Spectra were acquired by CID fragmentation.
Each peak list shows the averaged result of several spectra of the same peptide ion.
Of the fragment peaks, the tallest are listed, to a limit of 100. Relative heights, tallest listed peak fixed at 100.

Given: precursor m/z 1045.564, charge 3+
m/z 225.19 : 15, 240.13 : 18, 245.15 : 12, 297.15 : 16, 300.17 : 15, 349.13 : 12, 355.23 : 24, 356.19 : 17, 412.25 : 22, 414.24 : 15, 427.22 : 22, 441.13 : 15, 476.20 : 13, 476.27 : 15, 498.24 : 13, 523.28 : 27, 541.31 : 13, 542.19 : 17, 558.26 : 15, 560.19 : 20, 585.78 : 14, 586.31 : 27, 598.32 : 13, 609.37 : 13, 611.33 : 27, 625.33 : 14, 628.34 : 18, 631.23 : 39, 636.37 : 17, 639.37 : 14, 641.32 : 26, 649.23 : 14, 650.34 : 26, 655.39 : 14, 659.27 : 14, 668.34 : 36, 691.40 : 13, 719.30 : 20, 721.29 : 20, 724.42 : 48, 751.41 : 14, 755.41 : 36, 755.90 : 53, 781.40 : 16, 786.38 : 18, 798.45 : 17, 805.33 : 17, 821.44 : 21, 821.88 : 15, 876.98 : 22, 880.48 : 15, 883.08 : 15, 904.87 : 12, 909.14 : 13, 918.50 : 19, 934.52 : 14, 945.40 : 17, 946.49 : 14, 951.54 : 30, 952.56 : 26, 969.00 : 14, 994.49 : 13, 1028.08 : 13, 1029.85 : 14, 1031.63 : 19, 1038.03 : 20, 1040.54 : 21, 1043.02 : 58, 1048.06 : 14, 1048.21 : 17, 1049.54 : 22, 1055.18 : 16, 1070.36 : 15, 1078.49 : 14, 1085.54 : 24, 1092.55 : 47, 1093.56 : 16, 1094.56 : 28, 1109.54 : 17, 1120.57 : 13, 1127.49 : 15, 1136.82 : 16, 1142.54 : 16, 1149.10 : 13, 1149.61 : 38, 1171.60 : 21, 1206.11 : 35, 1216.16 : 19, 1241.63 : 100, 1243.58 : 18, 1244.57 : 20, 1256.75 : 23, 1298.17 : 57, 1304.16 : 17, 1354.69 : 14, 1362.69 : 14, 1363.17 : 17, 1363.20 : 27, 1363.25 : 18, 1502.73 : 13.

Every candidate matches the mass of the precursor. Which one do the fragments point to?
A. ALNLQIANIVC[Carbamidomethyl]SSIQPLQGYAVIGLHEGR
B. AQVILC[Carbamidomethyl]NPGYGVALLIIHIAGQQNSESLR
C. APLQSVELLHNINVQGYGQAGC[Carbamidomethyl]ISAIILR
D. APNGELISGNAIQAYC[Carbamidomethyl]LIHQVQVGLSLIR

A. Matched fragment ions of the b and y series: 19 for A, 1 for B, 4 for C and 0 for D.

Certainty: almost certain
Fragment ions:
y5-H2O++	297.15
internal-LQI	355.23
internal-NLQ	356.19
b4	412.25
internal-QIAN	427.22
y9++	476.27
y4	498.24
b5-NH3	523.28
y11++	586.31
y5	611.33
b6-NH3	636.37
y12-H2O++	641.32
y12++	650.34
y6	668.34
b7	724.42
y14++	755.41
y7	781.40
b8-NH3	821.44
y8	880.48
b9-NH3	934.52
b9	951.54
b9 M+1	952.56
y19++	1043.02
y20++	1092.55
y21++	1149.10
y11	1171.60
y22++	1206.11
y23++	1241.63
y24++	1298.17